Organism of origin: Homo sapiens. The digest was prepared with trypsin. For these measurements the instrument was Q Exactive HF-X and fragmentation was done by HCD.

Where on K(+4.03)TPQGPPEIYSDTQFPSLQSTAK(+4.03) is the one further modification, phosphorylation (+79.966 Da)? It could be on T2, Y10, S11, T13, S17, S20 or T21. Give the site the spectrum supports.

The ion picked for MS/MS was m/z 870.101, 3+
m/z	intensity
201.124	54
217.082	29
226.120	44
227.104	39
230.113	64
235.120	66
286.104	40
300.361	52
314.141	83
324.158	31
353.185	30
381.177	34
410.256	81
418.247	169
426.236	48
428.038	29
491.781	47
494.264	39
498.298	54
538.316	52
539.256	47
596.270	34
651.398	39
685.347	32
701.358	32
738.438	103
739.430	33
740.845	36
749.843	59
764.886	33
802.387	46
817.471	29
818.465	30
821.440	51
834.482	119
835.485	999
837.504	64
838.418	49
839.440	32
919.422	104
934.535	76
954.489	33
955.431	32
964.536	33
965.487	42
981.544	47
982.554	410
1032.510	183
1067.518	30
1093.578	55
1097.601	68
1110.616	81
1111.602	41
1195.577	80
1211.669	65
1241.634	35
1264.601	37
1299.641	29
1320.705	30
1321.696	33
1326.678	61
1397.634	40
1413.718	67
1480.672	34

The modification is on T2: K(+4.03)T(+79.97)PQGPPEIYSDTQFPSLQSTAK(+4.03). Looking at b2 at 314.141, b8 at 919.422 and b9 at 1032.510, the match is with T2, not with Y10. A fit to b2 at 314.141, b8 at 919.422 and b9 at 1032.510 is obtained with T2 and not with S11. With the modification on T2 there is a fit to b2 at 314.141, b8 at 919.422 and b9 at 1032.510; with it on T13 there is not.

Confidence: high
Peak labels: 201.124 is int(SL); 217.082 is int(DT); 226.120 is int(PQ); 227.104 is int(PE); 230.113 is int(TQ); 314.141 is b2; 324.158 is int(PPE); 381.177 is int(GPPE); 410.256 is y4; 418.247 is y8++; 426.236 is int(PSLQ); 491.781 is y9++; 498.298 is b5-H3PO4; 538.316 is y5; 539.256 is b4; 596.270 is b5; 651.398 is y6; 738.438 is y7; 740.845 is b13-H2O++; 749.843 is b13++; 764.886 is b14-H3PO4++; 817.471 is y8-H2O; 818.465 is y8-NH3; 821.440 is b8-H3PO4; 835.485 is y8; 838.418 is b15-H3PO4++; 919.422 is b8; 934.535 is b9-H3PO4; 964.536 is y9-H2O; 982.554 is y9; 1032.510 is b9; 1093.578 is y10-NH3; 1097.601 is b10-H3PO4; 1110.616 is y10; 1195.577 is b10; 1211.669 is y11; 1264.601 is b11-H2O; 1299.641 is b12-H3PO4; 1326.678 is y12; 1397.634 is b12; 1413.718 is y13; 1480.672 is b13-H2O